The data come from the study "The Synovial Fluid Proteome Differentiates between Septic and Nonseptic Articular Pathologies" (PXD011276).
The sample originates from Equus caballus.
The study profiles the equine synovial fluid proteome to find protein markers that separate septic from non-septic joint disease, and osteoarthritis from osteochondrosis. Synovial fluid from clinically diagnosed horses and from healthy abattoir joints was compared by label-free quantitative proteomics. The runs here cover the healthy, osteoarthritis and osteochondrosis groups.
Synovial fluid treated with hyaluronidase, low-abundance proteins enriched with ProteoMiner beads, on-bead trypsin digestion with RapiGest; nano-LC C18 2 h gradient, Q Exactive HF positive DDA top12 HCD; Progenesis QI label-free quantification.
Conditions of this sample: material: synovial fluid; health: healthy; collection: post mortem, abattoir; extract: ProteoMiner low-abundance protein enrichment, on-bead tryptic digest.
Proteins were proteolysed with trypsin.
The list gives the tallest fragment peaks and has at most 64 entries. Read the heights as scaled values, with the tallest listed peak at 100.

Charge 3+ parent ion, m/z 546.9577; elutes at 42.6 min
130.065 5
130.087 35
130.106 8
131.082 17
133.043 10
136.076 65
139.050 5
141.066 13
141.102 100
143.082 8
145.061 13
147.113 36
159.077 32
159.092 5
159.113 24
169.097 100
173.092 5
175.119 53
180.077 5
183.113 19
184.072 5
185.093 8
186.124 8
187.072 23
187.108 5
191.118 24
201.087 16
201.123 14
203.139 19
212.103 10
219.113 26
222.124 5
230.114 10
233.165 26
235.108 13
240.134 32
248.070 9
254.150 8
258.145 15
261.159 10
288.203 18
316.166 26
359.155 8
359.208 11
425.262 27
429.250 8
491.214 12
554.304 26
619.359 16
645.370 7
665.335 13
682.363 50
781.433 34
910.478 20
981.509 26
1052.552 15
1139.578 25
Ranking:
1. APAFLSAAEVQEHLR [secure, 99%]
Modified residues: none | Calculated monoisotopic mass: 1637.8526 Da | Precursor error: -0.8 ppm | Bond coverage: 12 of 14 | Protein: Ketimine reductase mu-crystallin (CRYM, A0A9L0S1H6) | Residues the ladder does not order: A1-P2, F4-L5
Assigned peaks:
y1: 175.119
y2: 288.203
y3: 425.262
y4: 554.304
y5: 682.363
y6: 781.433
y7: 910.478
y8: 981.509
y9: 1052.552
y10: 1139.578
b2: 169.097
b3: 240.134
y5-NH3: 665.335
b3-H2O: 222.124
a2: 141.102
internal SA-CO: 131.082
internal SA-H2O: 141.066
internal AA: 143.082
internal SA: 159.077
internal AE-CO: 173.092
internal LS-H2O: 183.113
internal AF-CO: 191.118
internal AE: 201.087
internal LS: 201.123
internal SAA-H2O: 212.103
internal AF: 219.113
internal SAA: 230.114
internal FL-CO: 233.165
internal FL: 261.159
internal PAF: 316.166
internal SAAE: 359.155
internal PAFL: 429.250